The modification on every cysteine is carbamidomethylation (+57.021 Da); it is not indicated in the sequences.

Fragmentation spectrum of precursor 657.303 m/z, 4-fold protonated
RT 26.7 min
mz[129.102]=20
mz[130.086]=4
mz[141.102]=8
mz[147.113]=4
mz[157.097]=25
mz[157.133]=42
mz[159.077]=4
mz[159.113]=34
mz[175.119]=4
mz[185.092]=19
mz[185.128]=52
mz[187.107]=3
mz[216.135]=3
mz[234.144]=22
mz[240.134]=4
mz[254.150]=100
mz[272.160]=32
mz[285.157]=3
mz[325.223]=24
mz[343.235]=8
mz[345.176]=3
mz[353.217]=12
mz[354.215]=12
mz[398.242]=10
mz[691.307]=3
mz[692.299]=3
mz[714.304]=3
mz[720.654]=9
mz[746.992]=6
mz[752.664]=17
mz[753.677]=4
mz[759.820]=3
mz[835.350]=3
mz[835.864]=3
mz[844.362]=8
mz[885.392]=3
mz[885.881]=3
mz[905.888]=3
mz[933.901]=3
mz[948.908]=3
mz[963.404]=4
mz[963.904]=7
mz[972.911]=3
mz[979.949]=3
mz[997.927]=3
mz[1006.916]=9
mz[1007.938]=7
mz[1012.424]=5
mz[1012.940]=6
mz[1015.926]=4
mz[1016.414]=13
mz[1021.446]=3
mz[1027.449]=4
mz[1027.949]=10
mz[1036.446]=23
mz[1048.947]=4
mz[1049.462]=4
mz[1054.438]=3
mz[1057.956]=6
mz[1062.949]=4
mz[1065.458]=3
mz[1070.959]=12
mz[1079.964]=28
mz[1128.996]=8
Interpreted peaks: 147.113 y1 +K, 234.144 y2 +S, 844.362 y21^2, 1007.938 y26^2, 1036.446 y27^2 +G, 1079.964 y28^2 +S, 185.128 b2 +LA, 272.160 b3 +S, 129.102 y1-H2O, 130.086 y1-NH3, 216.135 y2-H2O, 835.350 y21-H2O^2, 1027.449 y27-H2O^2, 1070.959 y28-H2O^2, 254.150 b3-H2O, 353.217 b4-H2O, 157.133 a2, 157.097 int GV, 159.077 int AS, 159.113 int SV-CO, 185.092 int PS, 187.107 int SV, 285.157 int GGVA
Leading candidate: LASVPSGGGGGVAVASATSGGGGGGGASAAESK plus a calcium ion in place of two protons (+37.947 Da), site not determined - 40% / something else - 60%

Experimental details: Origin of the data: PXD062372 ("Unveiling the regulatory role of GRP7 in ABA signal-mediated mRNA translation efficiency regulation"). Organism of origin: Arabidopsis thaliana. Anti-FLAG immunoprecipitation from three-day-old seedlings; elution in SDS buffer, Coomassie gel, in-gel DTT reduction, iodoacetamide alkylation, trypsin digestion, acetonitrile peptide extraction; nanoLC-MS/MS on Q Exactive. The sample: material: seedlings, 3 days old; strain: Col-0; genotype: pACTIN2::FLAG-eL18y transgenic; extract: anti-FLAG immunoprecipitate; method: in-gel digest, nanoLC-MS/MS Q Exactive. The proteins underwent trypsin digestion. These are HCD spectra.